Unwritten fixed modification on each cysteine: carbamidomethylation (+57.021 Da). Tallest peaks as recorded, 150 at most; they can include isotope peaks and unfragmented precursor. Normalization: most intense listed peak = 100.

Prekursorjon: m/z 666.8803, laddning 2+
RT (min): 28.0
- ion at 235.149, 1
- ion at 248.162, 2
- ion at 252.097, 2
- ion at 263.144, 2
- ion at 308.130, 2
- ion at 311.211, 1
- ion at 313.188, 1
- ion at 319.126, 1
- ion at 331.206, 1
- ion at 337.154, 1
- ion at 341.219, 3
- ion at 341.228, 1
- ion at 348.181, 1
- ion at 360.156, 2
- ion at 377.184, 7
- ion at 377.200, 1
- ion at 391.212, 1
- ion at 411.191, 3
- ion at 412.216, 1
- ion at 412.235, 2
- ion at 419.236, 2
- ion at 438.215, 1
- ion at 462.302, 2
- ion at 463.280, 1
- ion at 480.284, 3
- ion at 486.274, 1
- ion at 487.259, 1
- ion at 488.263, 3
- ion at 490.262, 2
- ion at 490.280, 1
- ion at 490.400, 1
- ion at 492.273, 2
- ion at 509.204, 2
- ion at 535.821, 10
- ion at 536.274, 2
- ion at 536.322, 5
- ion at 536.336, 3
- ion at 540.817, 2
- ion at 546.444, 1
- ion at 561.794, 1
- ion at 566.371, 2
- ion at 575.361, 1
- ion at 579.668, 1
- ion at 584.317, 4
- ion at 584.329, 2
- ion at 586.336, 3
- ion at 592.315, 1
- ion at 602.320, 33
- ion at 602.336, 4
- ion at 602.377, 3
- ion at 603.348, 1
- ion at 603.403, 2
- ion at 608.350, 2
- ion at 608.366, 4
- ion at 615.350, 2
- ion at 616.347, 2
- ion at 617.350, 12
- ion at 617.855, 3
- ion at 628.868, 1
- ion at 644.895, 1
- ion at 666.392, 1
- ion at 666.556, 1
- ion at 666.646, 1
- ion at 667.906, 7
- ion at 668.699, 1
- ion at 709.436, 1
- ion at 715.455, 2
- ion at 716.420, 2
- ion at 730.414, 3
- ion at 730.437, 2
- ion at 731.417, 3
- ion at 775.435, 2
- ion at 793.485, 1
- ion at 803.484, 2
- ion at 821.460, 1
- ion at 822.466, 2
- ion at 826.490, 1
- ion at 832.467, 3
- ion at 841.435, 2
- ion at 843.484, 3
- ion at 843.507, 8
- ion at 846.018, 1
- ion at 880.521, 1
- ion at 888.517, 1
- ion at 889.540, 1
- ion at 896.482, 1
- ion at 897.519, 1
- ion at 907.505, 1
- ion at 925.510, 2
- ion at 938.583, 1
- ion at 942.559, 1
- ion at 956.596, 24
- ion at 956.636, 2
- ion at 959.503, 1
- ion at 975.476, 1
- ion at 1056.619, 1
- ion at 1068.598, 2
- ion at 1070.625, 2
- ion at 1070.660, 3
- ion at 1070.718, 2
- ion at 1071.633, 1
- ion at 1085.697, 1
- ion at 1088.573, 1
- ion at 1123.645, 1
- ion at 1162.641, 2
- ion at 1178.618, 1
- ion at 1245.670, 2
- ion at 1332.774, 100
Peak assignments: 248.162: y2 +TK | 602.320: y6 | 730.414: y7 +K | 843.484: y8 +L | 956.596: y9 +L | 1070.625: y10 +N | 535.821: y10²⁺ | 617.350: y11²⁺ +Y | 263.144: b2 +VY | 377.184: b3 +N | 490.262: b4 +L | 603.348: b5 +L | 487.259: y5-H2O | 584.317: y6-H2O | 938.583: y9-H2O | 608.350: y11-H2O²⁺ | 360.156: b3-NH3 | 586.336: b5-NH3 | 1068.598: b10-NH3 | 235.149: a2 | 575.361: a5 | 341.219: int(NLL) | 536.322: y10²⁺ iso1 | 617.855: y11²⁺ iso1 | 1071.633: y10 iso1
Proposed sequence: VYNLLKPGEATK, probability 0.99
Formula: C61H101N15O18 | Monoisotopic mass: 1331.7449 Da | Backbone bonds with an ion: 7 of 11 | Neutral mass: 1331.746 Da

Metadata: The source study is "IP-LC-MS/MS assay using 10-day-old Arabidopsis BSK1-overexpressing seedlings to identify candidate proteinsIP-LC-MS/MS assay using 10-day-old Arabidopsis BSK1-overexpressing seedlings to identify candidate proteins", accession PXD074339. Taxon: Arabidopsis thaliana. The sample: material: seedlings; time: 10 days; extract: anti-GFP immunoprecipitation. The digesting enzyme was trypsin. Mass spectrometer timsTOF Pro, fragmentation CID.